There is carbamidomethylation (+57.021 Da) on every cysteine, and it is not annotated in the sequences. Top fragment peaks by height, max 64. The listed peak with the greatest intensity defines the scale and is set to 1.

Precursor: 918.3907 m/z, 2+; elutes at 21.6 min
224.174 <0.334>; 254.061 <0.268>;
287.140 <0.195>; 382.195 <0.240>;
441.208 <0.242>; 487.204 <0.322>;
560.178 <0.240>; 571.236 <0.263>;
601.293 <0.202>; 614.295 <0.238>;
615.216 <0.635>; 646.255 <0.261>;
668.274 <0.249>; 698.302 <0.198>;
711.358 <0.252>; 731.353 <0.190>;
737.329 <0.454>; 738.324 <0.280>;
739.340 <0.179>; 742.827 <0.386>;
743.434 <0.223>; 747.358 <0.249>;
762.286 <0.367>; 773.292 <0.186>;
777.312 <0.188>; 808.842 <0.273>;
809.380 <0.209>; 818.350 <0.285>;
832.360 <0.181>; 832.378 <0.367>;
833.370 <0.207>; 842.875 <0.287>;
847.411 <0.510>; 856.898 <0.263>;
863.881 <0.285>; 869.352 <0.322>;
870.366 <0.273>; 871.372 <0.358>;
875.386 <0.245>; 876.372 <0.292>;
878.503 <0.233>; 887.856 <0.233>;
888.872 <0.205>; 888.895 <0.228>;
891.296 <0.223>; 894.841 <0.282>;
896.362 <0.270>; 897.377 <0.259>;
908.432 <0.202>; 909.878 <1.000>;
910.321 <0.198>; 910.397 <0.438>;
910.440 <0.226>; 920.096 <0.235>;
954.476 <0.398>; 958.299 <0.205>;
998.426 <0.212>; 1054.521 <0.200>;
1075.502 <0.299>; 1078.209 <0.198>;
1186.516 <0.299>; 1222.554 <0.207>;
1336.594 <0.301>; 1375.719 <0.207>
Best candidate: TTCHDFLECQNSPAR
Probability: 90%
Formula: C74H114N24O27S2
Calculated mass: 1834.7727 Da
Precursor mass error: -3.2 ppm
Cleavages seen: 5 of 14
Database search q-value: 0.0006
From protein: Fibulin-2 (FBLN2, P98095)
Location: 1071-1085
Organism: Homo sapiens
Order not shown by the fragments: T1-C3, L7-E8, C9-R15
Annotation: prec-NH3(2+) 909.878; b5 615.216; y12(2+) 737.329; b6 762.286; y7 832.378; y11 1336.594; y13-NH3(2+) 808.842

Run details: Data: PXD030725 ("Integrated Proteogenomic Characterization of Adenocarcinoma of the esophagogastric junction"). The specimen is from Homo sapiens. Sample conditions: material: esophagogastric junction tissue. Proteolysis was carried out with trypsin. Tandem mass spectra were obtained on autoflex.